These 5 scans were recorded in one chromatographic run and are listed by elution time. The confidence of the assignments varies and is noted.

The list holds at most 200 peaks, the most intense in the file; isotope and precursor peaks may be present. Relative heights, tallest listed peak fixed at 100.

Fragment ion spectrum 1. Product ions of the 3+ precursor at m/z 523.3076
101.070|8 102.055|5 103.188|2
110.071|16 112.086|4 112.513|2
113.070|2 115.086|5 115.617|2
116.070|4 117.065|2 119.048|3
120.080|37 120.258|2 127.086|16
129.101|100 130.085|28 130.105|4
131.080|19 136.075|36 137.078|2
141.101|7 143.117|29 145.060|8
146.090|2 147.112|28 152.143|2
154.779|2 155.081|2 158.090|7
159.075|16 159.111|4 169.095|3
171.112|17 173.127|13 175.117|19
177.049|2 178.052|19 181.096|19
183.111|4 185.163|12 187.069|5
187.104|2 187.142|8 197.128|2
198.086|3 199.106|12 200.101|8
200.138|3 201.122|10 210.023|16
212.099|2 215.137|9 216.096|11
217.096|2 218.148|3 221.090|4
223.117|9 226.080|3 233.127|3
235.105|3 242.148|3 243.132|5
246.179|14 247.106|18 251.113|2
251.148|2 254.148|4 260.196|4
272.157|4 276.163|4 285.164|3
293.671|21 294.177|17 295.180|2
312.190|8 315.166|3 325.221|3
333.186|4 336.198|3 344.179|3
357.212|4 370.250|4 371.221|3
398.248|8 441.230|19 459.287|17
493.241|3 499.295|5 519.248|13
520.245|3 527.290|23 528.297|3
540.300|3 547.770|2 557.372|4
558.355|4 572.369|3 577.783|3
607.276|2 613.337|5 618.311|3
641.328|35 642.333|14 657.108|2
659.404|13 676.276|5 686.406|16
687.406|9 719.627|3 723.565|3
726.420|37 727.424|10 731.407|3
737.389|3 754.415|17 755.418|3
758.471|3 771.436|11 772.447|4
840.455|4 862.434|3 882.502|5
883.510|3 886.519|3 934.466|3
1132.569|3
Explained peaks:
ion	m/z
y1	147.112
y2	246.179
y6	686.406
b2	285.164
b3	398.248
b4	527.290
b5	641.328
b6	754.415
b7	882.502
y1-18	129.101
y1-17	130.085
y3-18	357.212
b6-17	737.389
a3	370.250
a4	499.295
a5	613.337
a6	726.420
imm(E)	102.055
imm(R-17)	112.086
y1-18 13C	130.105
b4 13C	528.297
b5 13C	642.333
y6 13C	687.406
a6 13C	727.424
b6 13C	755.418
b7 13C	883.510
Best hit: [+57.0215]-RALENIKPTLEVK 0.65
Precursor neutral mass: 1566.901 Da

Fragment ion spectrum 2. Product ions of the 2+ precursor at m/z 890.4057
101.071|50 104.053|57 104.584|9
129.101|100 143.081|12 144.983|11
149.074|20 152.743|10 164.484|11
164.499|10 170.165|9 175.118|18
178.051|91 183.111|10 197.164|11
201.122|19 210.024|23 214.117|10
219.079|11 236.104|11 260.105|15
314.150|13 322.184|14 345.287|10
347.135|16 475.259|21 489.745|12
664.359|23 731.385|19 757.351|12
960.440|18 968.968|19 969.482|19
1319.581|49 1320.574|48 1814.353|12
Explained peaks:
ion	m/z
y1	175.118
y4	475.259
y6	731.385
y8	960.440
y11	1319.581
b2	201.122
b2-18	183.111
b3-18	314.150
internal SMQ	347.135
imm(Q)	101.071
imm(M)	104.053
y11 13C	1320.574
Best hit: ISMQPFDNDQQAQTR selected as M+1 0.90
Intensity explained: 41%; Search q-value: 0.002; Precursor neutral mass: 1778.797 Da (M+1 peak); Order not shown by the fragments: I1-S2, M3-Q4, P5-D7, N8-D9, A12-T14

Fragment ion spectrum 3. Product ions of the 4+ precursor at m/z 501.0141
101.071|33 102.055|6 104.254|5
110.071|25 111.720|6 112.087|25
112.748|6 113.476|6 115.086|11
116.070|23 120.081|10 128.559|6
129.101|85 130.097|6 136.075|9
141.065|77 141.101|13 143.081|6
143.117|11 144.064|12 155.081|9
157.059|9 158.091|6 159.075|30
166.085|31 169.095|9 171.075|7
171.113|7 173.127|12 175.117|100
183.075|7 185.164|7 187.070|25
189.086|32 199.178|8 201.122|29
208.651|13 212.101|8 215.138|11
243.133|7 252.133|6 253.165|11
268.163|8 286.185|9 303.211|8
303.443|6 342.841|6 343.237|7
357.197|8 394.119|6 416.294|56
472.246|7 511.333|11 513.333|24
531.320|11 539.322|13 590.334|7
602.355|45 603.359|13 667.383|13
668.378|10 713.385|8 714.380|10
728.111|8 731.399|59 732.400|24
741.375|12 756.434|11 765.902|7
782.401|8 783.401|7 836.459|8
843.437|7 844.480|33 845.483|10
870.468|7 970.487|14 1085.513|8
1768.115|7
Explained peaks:
ion	m/z
y1	175.117
y2	303.211
y3	416.294
y3^2	208.651
y4	531.320
y5	602.355
y6	731.399
y7	844.480
b2	187.070
y1-17	158.091
y2-17	286.185
y6-18	713.385
y6-18^2	357.197
a2	159.075
internal SDIR	472.246
imm(Q)	101.071
imm(E)	102.055
imm(R-17)	112.087
y5 13C	603.359
y6 13C	732.400
y7 13C	845.483
Best hit: ADTSDIRTPAQIEADIKR selected as M+1 0.90
Intensity explained: 41%; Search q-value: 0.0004; Precursor neutral mass: 2000.027 Da (M+1 peak); Order not shown by the fragments: A1-D2, T3-Q11

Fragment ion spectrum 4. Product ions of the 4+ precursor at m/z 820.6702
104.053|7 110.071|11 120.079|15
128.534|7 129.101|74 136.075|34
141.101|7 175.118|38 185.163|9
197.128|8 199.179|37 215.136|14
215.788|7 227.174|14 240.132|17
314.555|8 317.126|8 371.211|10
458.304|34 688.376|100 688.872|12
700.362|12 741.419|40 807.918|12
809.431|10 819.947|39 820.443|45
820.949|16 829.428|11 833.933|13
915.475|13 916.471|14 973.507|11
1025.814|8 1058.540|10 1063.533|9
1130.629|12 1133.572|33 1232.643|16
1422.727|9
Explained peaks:
ion	m/z
y1	175.118
y4	458.304
y7	741.419
y7^2	371.211
y9	915.475
y11	1133.572
y12	1232.643
y18^2	916.471
b2	227.174
a2	199.179
internal GMQ	317.126
imm(M)	104.053
imm(F)	120.079
imm(Y)	136.075
Best hit: ILYGMQKPDEGTIAVDGEKVAFSSPADAIVR selected as M+2 0.55
Precursor neutral mass: 3278.652 Da (M+2 peak)

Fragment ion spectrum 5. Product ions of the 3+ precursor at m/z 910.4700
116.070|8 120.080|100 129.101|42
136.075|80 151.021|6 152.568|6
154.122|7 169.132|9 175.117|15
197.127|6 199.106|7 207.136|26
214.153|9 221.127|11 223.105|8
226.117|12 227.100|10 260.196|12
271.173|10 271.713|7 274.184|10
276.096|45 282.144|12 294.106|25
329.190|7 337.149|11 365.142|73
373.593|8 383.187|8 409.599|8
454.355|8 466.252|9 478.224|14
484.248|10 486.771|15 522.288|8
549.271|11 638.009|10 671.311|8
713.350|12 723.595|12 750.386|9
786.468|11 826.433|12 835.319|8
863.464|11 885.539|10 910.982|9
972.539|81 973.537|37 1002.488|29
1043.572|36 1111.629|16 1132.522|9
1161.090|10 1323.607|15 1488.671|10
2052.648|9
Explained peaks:
ion	m/z
y2	260.196
y9	972.539
y9^2	486.771
y10	1043.572
y10^2	522.288
b2	294.106
b3	365.142
b4	478.224
b11^2	671.311
b12	1488.671
y1-18	129.101
b2-18	276.096
b11-18	1323.607
a3	337.149
internal APG	226.117
internal PGSNK	484.248
imm(F)	120.080
imm(Y)	136.075
y9 13C	973.537
Best hit: [+43.0058]-SYALLDENKYTFVVAPGSNKTQIK 0.40
Precursor neutral mass: 2728.388 Da

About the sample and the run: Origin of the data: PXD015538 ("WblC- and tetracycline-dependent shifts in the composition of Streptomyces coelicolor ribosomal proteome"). The sample was taken from Streptomyces coelicolor A3(2). Proteins were digested with trypsin. Fragment spectra were generated by HCD and measured on Q Exactive.